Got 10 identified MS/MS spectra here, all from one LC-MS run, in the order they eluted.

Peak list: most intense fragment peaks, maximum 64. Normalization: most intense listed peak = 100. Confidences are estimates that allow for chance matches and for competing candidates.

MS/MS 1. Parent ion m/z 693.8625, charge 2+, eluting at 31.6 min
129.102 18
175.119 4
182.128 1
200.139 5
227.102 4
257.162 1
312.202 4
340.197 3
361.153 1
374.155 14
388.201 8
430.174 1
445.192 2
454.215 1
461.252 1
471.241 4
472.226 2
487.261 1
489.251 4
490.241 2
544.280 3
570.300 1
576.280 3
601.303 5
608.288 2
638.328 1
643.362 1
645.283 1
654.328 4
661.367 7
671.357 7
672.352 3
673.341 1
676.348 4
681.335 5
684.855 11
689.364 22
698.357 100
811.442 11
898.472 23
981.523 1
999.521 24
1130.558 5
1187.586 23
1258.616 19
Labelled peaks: 175.119 y1, 182.128 b2-H2O, 200.139 b2, 257.162 b3, 361.153 internal-AGMT, 388.201 b4, 461.252 a5, 471.241 b5-H2O, 472.226 b5-NH3, 487.261 y4, 489.251 b5, 544.280 y5, 576.280 b6, 601.303 y6, 661.367 a7, 671.357 b7-H2O, 681.335 y7-NH3, 684.855 precursor-H2O 2+, 689.364 b7, 698.357 y7, 811.442 y8, 898.472 y9, 999.521 y10, 1130.558 y11, 1187.586 y12, 1258.616 y13
Interpretation: KAGMTSLPGGPQSR
Confidence: very strong
Other possibilities: none

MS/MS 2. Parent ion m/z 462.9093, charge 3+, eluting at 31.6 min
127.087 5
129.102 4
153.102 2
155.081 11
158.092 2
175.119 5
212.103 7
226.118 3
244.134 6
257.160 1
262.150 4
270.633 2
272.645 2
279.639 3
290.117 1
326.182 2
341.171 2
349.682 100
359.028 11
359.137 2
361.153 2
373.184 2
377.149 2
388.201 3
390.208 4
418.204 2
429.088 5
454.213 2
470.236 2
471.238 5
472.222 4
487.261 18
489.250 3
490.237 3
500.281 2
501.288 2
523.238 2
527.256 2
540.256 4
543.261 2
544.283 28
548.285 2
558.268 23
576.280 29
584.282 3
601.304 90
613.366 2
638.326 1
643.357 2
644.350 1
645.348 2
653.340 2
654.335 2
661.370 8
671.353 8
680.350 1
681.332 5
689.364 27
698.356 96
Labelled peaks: 127.087 internal-PG-CO, 155.081 internal-PG, 158.092 y1-NH3, 175.119 y1, 212.103 internal-PGG, 226.118 internal-PQ, 244.134 y4 2+, 257.160 b3, 262.150 y2, 272.645 y5 2+, 279.639 b6-H2O 2+, 290.117 internal-GMT, 341.171 y7-NH3 2+, 349.682 y7 2+, 361.153 internal-AGMT, 373.184 y3-NH3, 377.149 internal-GMTS, 388.201 b4, 390.208 y3, 470.236 y4-NH3, 471.238 b5-H2O, 472.222 b5-NH3, 487.261 y4, 489.250 b5, 527.256 y5-NH3, 544.283 y5, 548.285 a6, 558.268 b6-H2O, 576.280 b6, 584.282 y6-NH3, 601.304 y6, 661.370 a7, 671.353 b7-H2O, 680.350 y7-H2O, 681.332 y7-NH3, 689.364 b7, 698.356 y7
Interpretation: KAGMTSLPGGPQSR
Confidence: very strong
Other possibilities: none

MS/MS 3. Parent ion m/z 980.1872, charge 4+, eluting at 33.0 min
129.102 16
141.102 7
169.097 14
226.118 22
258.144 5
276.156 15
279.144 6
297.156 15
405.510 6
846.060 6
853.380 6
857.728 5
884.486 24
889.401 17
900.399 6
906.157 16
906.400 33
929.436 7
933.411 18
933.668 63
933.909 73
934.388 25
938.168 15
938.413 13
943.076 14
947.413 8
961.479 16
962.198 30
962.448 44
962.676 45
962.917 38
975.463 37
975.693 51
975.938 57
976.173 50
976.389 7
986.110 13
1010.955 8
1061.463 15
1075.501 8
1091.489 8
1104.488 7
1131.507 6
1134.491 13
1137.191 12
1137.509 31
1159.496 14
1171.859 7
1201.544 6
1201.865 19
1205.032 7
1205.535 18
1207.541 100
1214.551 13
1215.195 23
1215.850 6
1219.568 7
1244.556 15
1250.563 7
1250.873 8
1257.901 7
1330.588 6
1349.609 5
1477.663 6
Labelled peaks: 129.102 y1-H2O, 141.102 a2, 169.097 b2, 258.144 y2-H2O, 276.156 y2, 279.144 b3-H2O, 297.156 b3, 846.060 y21 3+, 889.401 y15 2+, 938.413 y16-NH3 2+, 943.076 b24 3+, 961.479 y8, 975.693 precursor-NH3 4+, 975.938 precursor-NH3 4+ M+1, 986.110 b25 3+, 1010.955 y17 2+, 1061.463 b18-H2O 2+, 1075.501 y18 2+, 1131.507 y19-NH3 2+, 1201.544 y10-H2O, 1207.541 y30 3+, 1214.551 b31 3+, 1219.568 y10, 1330.588 y11-H2O, 1349.609 b23 2+, 1477.663 y12
Interpretation: APQPDVKEEEEEKEEEKDKGDEEEEGEEKLEEK via the M+1 peak
Confidence: strong
Other possibilities: none

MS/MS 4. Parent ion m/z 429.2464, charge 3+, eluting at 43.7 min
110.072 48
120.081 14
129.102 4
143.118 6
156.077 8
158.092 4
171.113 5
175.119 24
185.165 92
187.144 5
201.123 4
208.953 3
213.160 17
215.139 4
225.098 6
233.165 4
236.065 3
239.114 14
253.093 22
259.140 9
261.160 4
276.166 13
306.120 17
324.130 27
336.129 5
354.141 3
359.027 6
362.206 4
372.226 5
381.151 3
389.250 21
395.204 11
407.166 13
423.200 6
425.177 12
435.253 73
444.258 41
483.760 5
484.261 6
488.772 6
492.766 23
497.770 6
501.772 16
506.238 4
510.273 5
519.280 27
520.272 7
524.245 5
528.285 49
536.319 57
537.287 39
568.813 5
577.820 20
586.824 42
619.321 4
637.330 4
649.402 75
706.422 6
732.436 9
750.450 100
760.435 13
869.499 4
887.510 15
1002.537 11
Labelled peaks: 110.072 immonium H, 120.081 immonium F, 143.118 internal-VA-CO, 158.092 y1-NH3, 171.113 internal-VA, 175.119 y1, 185.165 a2, 187.144 internal-TL-CO, 213.160 b2, 215.139 internal-TL, 225.098 internal-DH-CO, 233.165 internal-LF-CO, 239.114 internal-HT, 253.093 internal-DH, 259.140 y2-NH3, 261.160 internal-LF, 276.166 y2, 324.130 internal-ADH, 336.129 internal-DHT-H2O, 354.141 internal-DHT, 362.206 internal-TLF, 372.226 y3-NH3, 389.250 y3, 423.200 internal-VADH, 425.177 internal-ADHT, 435.253 y7-H2O 2+, 444.258 y7 2+, 492.766 y8-H2O 2+, 501.772 y8 2+, 528.285 y9-H2O 2+, 536.319 y4, 537.287 y9 2+, 577.820 y10-H2O 2+, 586.824 y10 2+, 619.321 b6-H2O, 637.330 b6, 649.402 y5, 732.436 y6-H2O, 750.450 y6, 869.499 y7-H2O, 887.510 y7, 1002.537 y8
Interpretation: IVADHTLFLTR
Confidence: very strong
Other possibilities: none

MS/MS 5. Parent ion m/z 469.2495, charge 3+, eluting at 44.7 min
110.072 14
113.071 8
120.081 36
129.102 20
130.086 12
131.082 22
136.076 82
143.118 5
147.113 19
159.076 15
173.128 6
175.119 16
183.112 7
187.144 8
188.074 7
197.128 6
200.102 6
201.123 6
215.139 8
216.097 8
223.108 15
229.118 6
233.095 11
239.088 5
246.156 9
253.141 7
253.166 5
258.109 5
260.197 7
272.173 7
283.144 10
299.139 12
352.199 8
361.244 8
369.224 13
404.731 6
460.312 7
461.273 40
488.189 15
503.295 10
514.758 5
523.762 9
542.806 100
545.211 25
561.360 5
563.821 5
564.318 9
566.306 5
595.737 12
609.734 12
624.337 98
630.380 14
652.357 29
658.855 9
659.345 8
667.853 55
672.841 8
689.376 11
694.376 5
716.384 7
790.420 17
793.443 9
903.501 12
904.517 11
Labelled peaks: 131.082 a2, 136.076 immonium Y, 159.076 b2, 175.119 y1, 272.173 y2, 352.199 y3-NH3, 369.224 y3, 404.731 y6 2+, 461.273 y7 2+, 542.806 y8 2+, 624.337 y9 2+, 652.357 y5, 658.855 y10-H2O 2+, 659.345 y10-NH3 2+, 667.853 y10 2+, 904.517 y7-NH3
Interpretation: ASYYLRPWPPR
Confidence: very strong
Other possibilities: none

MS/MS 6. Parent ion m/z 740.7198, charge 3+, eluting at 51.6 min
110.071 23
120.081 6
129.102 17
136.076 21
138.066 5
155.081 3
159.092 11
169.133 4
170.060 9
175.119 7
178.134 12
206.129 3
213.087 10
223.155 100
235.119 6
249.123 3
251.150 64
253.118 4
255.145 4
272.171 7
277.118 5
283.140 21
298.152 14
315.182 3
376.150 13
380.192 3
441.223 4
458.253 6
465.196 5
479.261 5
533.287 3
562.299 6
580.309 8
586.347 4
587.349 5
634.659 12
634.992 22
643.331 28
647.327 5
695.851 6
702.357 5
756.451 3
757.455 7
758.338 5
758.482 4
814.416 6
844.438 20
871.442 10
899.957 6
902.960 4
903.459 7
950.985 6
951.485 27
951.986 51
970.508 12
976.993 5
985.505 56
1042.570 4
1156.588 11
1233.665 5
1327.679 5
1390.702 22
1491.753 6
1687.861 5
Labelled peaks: 110.071 immonium H, 155.081 internal-PG, 159.092 immonium W, 175.119 y1, 223.155 a2, 235.119 internal-PH, 251.150 b2, 283.140 internal-PGQ, 380.192 internal-PGQP, 441.223 y3-NH3, 458.253 y3, 479.261 internal-PGQPV, 533.287 b5, 580.309 internal-PGQPVT, 643.331 y5, 647.327 y10 2+, 695.851 y11 2+, 844.438 y14 2+, 871.442 y7, 899.957 y15-NH3 2+, 970.508 y8, 976.993 y17-NH3 2+, 985.505 y17 2+, 1156.588 y9, 1390.702 y11, 1491.753 y12, 1687.861 y14
Interpretation: HIPGQPVTPHWVLDGQPWR
Confidence: strong
Other possibilities: none

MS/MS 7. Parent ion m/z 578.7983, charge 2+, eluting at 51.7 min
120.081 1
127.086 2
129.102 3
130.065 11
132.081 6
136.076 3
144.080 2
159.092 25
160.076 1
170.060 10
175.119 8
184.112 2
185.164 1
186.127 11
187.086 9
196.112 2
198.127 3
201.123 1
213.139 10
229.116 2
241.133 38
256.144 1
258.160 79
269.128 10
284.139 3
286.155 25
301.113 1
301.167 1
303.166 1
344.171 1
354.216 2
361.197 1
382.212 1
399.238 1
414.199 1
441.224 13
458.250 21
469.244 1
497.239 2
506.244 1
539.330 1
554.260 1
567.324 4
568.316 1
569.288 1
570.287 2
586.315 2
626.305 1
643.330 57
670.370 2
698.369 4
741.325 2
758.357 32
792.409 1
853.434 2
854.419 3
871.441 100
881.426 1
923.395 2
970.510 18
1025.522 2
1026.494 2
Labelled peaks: 159.092 immonium W, 175.119 y1, 201.123 internal-LD-CO, 229.116 internal-LD, 256.144 internal-PW-CO, 258.160 a2, 284.139 internal-PW, 286.155 b2, 301.113 internal-DGQ, 344.171 y2-NH3, 361.197 y2, 399.238 b3, 414.199 internal-LDGQ, 441.224 y3-NH3, 458.250 y3, 569.288 y4-NH3, 570.287 precursor-NH3 2+, 586.315 y4, 626.305 y5-NH3, 643.330 y5, 741.325 y6-NH3, 758.357 y6, 853.434 y7-H2O, 854.419 y7-NH3, 871.441 y7, 970.510 y8
Interpretation: WVLDGQPWR
Confidence: very strong
Other possibilities: none

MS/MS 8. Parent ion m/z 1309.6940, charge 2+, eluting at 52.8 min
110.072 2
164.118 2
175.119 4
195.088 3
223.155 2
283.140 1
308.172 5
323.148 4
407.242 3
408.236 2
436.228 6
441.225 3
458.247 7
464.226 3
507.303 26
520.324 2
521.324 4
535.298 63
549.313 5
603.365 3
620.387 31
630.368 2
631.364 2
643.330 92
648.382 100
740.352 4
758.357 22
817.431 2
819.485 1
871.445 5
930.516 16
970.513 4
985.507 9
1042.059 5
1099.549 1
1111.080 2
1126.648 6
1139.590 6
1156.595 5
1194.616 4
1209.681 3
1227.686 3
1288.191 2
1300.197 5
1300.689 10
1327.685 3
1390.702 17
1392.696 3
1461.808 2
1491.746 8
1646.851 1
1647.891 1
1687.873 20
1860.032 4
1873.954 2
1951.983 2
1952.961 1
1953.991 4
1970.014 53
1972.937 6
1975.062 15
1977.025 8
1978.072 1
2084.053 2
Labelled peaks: 110.072 immonium H, 175.119 y1, 195.088 internal-GH, 283.140 internal-PGQ, 308.172 internal-GHI, 323.148 internal-QGH, 436.228 internal-LQGH, 441.225 y3-NH3, 458.247 y3, 507.303 a5, 535.298 b5, 620.387 a6, 630.368 b6-H2O, 631.364 b6-NH3, 643.330 y5, 648.382 b6, 740.352 y6-H2O, 758.357 y6, 871.445 y7, 930.516 b9, 970.513 y8, 985.507 y17 2+, 1042.059 y18 2+, 1126.648 b11, 1156.595 y9, 1194.616 y21-NH3 2+, 1209.681 b12-H2O, 1227.686 b12, 1300.197 precursor-H2O 2+, 1300.689 precursor-NH3 2+, 1390.702 y11, 1461.808 b14, 1491.746 y12, 1647.891 b15, 1687.873 y14, 1860.032 b17, 1951.983 y17-H2O, 1952.961 y17-NH3, 1970.014 y17, 1975.062 b18
Interpretation: VLQGHIPGQPVTPHWVLDGQPWR via the M+1 peak
Confidence: strong
Other possibilities: none

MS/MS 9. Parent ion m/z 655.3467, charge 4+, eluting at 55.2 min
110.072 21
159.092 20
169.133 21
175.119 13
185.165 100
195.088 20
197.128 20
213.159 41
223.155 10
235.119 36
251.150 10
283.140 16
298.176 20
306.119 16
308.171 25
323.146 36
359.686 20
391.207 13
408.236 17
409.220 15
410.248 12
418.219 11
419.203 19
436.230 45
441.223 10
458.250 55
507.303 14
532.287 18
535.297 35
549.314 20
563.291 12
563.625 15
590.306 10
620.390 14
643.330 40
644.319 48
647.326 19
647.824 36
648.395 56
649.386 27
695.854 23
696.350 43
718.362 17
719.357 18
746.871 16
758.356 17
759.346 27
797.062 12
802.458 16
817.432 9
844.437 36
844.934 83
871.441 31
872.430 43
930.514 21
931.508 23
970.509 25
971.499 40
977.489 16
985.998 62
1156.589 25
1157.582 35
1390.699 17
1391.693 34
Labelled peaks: 110.072 immonium H, 159.092 immonium W, 169.133 internal-PV-CO, 175.119 y1, 185.165 a2, 195.088 internal-GH, 197.128 internal-PV, 213.159 b2, 223.155 internal-HI-CO, 235.119 internal-PH, 251.150 internal-HI, 283.140 internal-PGQ, 298.176 internal-PVT, 308.171 internal-GHI, 323.146 internal-QGH, 436.230 internal-LQGH, 441.223 y3-NH3, 458.250 y3, 507.303 a5, 532.287 internal-PVTPH, 535.297 b5, 563.625 y14 3+, 620.390 a6, 644.319 y5, 647.824 y10 2+, 648.395 b6, 696.350 y11 2+, 746.871 y12 2+, 759.346 y6, 802.458 b8, 844.934 y14 2+, 872.430 y7, 930.514 b9, 971.499 y8, 977.489 y17-NH3 2+, 985.998 y17 2+, 1157.582 y9, 1391.693 y11
Interpretation: VLQGHIPGQPVTPHWVLDGQ(+0.98)PWR
Confidence: very strong
Other possibilities: none

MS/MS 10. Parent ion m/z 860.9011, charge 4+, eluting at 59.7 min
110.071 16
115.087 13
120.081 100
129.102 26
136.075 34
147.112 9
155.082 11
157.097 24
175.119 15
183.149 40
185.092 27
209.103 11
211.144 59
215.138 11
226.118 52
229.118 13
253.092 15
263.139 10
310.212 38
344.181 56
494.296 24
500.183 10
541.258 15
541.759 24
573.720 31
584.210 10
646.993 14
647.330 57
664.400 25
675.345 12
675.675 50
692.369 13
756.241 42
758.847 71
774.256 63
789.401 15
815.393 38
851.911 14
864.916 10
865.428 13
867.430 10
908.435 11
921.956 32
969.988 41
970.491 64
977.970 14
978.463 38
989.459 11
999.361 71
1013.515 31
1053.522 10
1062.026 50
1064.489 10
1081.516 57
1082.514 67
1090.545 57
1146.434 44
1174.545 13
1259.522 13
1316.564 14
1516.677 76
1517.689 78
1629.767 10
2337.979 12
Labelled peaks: 110.071 immonium H, 120.081 immonium F, 129.102 y1-H2O, 147.112 y1, 310.212 internal-PLV, 494.296 internal-PSPLV, 646.993 y17 3+, 675.345 y6-NH3, 692.369 y6, 758.847 y13 2+, 789.401 y7-H2O, 815.393 y14 2+, 864.916 y15 2+, 908.435 y8, 969.988 y17 2+, 970.491 y17 2+ M+1, 1013.515 y18 2+, 1053.522 y19-NH3 2+, 1062.026 y19 2+, 1090.545 y20 2+, 1174.545 y10, 1516.677 y13, 1517.689 y13 M+1, 1629.767 y14
Interpretation: HM(+15.99)EDSC(+57.02)PQFLGPSPLVIPMNHETDVNFQGK
Confidence: strong
Other possibilities: none

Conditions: Sampled organism(s): Homo sapiens. These are HCD spectra.